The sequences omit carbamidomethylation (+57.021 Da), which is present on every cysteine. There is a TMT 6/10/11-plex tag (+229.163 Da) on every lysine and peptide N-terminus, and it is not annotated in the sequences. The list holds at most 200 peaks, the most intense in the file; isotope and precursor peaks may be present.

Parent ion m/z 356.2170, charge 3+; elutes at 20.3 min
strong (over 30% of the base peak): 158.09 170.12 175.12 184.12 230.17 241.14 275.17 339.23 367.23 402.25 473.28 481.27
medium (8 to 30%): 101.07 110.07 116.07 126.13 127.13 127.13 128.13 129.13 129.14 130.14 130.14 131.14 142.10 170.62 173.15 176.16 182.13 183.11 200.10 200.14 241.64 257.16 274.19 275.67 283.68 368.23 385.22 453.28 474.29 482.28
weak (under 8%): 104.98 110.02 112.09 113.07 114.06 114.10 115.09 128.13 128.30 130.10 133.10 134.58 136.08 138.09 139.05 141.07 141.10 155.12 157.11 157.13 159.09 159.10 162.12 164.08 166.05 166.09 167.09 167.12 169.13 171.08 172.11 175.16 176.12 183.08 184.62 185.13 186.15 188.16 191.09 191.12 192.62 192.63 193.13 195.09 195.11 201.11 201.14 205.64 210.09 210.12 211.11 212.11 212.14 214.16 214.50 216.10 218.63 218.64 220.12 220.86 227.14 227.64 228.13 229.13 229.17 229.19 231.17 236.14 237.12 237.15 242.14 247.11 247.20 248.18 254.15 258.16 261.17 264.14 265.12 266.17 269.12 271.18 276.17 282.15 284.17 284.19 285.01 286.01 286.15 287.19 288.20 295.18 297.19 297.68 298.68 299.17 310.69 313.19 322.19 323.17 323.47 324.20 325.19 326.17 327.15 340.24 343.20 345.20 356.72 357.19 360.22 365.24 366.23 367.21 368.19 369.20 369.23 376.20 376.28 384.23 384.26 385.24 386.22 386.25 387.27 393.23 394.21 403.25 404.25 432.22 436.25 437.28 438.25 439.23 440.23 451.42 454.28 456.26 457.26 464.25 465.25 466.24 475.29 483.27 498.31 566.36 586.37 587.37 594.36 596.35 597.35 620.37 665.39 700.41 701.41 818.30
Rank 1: HNLAQVR
ID confidence: almost certain
Alternatives: none in contention
PTMs: only the fixed ones | Intensity explained: 66% | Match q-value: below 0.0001 | From protein: Obscurin (Obscn, A2AAJ9) | Position in protein: 8880-8886 | Species: Mus musculus
Matched peaks:
immonium Q 101.07
immonium H 110.07
immonium R-NH3 112.09
reporter 126.13
reporter 127.13
reporter 127.13
reporter 128.13
reporter 128.13
reporter 129.13
reporter 129.14
reporter 130.14
reporter 130.14
reporter 131.14
y1-H2O 157.11
int LA-CO 157.13
y1-NH3 158.09
y1-NH3 iso1 159.10
int AQ-CO 172.11
y1 175.12
y1 iso1 176.12
b1++ 184.12
b1++ iso1 184.62
int LA 185.13
int AQ 200.10
int NL-CO 200.14
int AQ iso1 201.11
int NL-CO iso1 201.14
int NL 228.13
tag ion 230.17
tag ion iso1 231.17
y4++ 237.15
b2++ 241.14
b2++ iso1 241.64
b2++ iso2 242.14
y2-NH3 257.16
y2-NH3 iso1 258.16
y2 274.19
b3++ 297.68
int NLA 299.17
int LAQ 313.19
a1 339.23
a1 iso1 340.24
b1 367.23
b1 iso1 368.23
b1 iso2 369.23
y3-NH3 385.22
y3-NH3 iso1 386.22
y3 402.25
y3 iso1 403.25
y3 iso2 404.25
b6-NH3++ 438.25
a2 453.28
a2 iso1 454.28
y4-NH3 456.26
y4-NH3 iso1 457.26
b2-NH3 464.25
y4 473.28
y4 iso1 474.29
y4 iso2 475.29
b2 481.27
b2 iso1 482.28
a3 566.36
y5 586.37
y5 iso1 587.37
b3 594.36
b4 665.39
y6 700.41
y6 iso1 701.41

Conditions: Biological source: Mus musculus. Experimental condition: material: skeletal muscle. Digestion enzyme: trypsin. Measured on Q Exactive HF.